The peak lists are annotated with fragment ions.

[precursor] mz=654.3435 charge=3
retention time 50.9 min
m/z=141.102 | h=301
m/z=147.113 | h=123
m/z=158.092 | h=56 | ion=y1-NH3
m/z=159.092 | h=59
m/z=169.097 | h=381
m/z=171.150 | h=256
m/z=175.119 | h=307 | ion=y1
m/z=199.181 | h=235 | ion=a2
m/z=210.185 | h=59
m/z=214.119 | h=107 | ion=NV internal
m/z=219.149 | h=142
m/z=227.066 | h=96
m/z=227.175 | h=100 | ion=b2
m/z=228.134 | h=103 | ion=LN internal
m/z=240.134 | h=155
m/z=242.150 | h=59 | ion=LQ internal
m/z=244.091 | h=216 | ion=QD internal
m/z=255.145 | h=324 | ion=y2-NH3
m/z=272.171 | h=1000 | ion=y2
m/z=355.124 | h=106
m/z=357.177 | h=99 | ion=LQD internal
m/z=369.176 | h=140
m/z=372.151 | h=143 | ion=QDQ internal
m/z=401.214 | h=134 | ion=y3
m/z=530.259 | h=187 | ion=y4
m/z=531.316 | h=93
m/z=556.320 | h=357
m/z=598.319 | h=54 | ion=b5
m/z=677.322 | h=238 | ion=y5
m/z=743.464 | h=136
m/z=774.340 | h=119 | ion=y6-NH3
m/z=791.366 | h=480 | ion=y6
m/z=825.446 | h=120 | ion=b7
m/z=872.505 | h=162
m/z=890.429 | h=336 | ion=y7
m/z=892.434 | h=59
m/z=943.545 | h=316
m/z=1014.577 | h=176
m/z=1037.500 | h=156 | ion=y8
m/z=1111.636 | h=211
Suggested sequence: ILQDQLNVFVNFEEPR - 0.99
Elemental formula: C89H137N23O27 | Calculated mass: 1960.0054 Da | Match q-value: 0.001 | Residues the ladder does not order: Q3-Q5, L6-N7

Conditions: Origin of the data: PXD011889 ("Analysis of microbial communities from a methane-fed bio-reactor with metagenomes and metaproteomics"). Urea lysis with sonication, reduction/alkylation, two-step trypsin digestion, high-pH reverse-phase fractionation pooled into four fractions; nanoLC (EASY-nLC 1000) C18 gradient, NSI, Q Exactive Plus data-dependent MS/MS (top 20). Experimental condition: organism: bioreactor microbial community (Methylocystis, Pseudoxanthomonas, Meiothermus); treatment: methane with selenate as electron acceptor. Enzyme: trypsin. Instrument = Q Exactive Plus; fragmentation = HCD.